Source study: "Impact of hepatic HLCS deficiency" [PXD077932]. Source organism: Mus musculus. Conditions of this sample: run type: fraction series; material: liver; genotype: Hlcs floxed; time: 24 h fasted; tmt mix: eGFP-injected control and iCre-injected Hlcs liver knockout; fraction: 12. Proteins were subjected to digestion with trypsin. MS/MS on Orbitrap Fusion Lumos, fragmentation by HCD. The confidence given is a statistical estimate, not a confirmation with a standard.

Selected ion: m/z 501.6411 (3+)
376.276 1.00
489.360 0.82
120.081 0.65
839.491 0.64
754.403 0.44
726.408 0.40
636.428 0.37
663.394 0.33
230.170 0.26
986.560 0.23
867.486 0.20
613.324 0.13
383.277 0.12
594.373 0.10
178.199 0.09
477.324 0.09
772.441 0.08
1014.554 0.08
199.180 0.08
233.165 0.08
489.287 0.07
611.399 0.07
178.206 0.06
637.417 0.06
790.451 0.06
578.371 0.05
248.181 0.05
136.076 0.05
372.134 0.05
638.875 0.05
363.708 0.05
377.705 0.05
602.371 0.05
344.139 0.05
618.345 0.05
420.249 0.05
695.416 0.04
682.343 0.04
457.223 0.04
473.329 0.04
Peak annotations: 376.276 y1, 489.360 y2, 636.428 y3, 638.875 y9(2+), 695.416 y10(2+), 383.277 b3, 594.373 b6, 754.403 b7, 377.705 b7(2+), 867.486 b8, 1014.554 b9, 199.180 a2, 726.408 a7, 839.491 a8, 986.560 a9, 372.134 int(PGGC[Carbamidomethyl]), 120.081 immonium F, 230.170 whole tag
Proposed sequence: ILRPGGC[Carbamidomethyl]LFLK[TMT6plex], 99%
Theoretical neutral mass: 1501.9006 Da | Backbone bonds with an ion: 8 of 10 | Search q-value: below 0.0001 | Organism: Mus musculus | Neutral mass: 1501.901 Da | Stretches of unproven order: P4-G6